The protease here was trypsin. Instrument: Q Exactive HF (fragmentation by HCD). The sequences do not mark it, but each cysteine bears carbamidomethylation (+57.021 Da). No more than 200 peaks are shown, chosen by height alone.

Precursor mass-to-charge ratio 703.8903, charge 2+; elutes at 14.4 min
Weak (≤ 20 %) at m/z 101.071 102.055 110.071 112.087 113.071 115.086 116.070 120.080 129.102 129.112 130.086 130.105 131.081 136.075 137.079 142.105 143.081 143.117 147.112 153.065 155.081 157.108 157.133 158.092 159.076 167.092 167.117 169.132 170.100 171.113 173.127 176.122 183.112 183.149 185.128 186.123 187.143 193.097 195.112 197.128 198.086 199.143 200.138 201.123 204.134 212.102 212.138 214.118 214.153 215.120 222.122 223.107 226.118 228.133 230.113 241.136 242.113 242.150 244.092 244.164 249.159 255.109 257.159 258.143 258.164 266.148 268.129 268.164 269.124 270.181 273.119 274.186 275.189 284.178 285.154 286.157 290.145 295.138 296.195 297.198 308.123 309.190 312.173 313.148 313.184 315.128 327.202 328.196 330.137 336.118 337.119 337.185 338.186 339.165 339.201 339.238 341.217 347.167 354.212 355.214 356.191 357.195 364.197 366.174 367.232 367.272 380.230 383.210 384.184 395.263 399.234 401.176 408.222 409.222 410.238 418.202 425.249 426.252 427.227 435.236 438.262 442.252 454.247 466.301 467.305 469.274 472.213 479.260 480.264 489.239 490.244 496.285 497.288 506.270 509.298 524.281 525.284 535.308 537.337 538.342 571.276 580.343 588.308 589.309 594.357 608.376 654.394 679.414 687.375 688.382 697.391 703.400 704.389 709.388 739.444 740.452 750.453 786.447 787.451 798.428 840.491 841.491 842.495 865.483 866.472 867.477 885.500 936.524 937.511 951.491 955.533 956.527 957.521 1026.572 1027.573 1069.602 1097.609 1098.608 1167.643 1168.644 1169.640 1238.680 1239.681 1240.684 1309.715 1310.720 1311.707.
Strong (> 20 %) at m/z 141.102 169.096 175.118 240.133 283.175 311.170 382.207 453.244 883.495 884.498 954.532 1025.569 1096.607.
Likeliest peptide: PAAAAAAPVVVAAGDR
Conf.: 99%
Alternatives: -
Modified residues: none
Molecular formula: C61H103N19O19
Theoretical neutral mass: 1405.7678 Da
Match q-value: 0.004
Residues the ladder does not order: none
Fragment matches:
175.118  y1
290.145  y2
347.167  y3
418.202  y4
489.239  y5
588.308  y6
687.375  y7
786.447  y8
883.495  y9
442.252  y9++
954.532  y10
1025.569  y11
1096.607  y12
1167.643  y13
1238.680  y14
1309.715  y15
169.096  b2
240.133  b3
311.170  b4
382.207  b5
453.244  b6
524.281  b7
157.108  y1-H2O
158.092  y1-NH3
273.119  y2-NH3
330.137  y3-NH3
401.176  y4-NH3
472.213  y5-NH3
571.276  y6-NH3
865.483  y9-H2O
866.472  y9-NH3
936.524  y10-H2O
937.511  y10-NH3
222.122  b3-H2O
364.197  b5-H2O
435.236  b6-H2O
506.270  b7-H2O
141.102  a2
212.138  a3
283.175  a4
354.212  a5
425.249  a6
496.285  a7
115.086  internal-AA-CO
143.081  internal-AA
143.117  internal-VA-CO
169.132  internal-PV-CO
171.113  internal-VA
197.128  internal-PV
199.143  internal-VV
214.118  internal-AAA
242.150  internal-VAA
244.092  internal-AGD
268.164  internal-APV
270.181  internal-VVA
285.154  internal-AAAA
296.195  internal-PVV
315.128  internal-AAGD
339.201  internal-AAPV
341.217  internal-VVAA
367.232  internal-APVV
395.263  internal-PVVV
466.301  internal-PVVVA
537.337  internal-PVVVAA
112.087  R-NH3 immonium
129.112  R immonium
142.105  a2 iso1
170.100  b2 iso1
176.122  y1 iso1
215.120  internal-AAA iso1
241.136  b3 iso1
284.178  a4 iso1
286.157  internal-AAAA iso1
297.198  internal-PVV iso1
312.173  b4 iso1
355.214  a5 iso1
383.210  b5 iso1
426.252  a6 iso1
454.247  b6 iso1
467.305  internal-PVVVA iso1
490.244  y5 iso1
497.288  a7 iso1
525.284  b7 iso1
538.342  internal-PVVVAA iso1
589.309  y6 iso1
688.382  y7 iso1
787.451  y8 iso1
867.477  y9-NH3 iso1
884.498  y9 iso1
885.500  y9 iso2
955.533  y10 iso1
1026.572  y11 iso1
1027.573  y11 iso2
1097.609  y12 iso1
1098.608  y12 iso2
1168.644  y13 iso1
1169.640  y13 iso2
1239.681  y14 iso1
1240.684  y14 iso2
1310.720  y15 iso1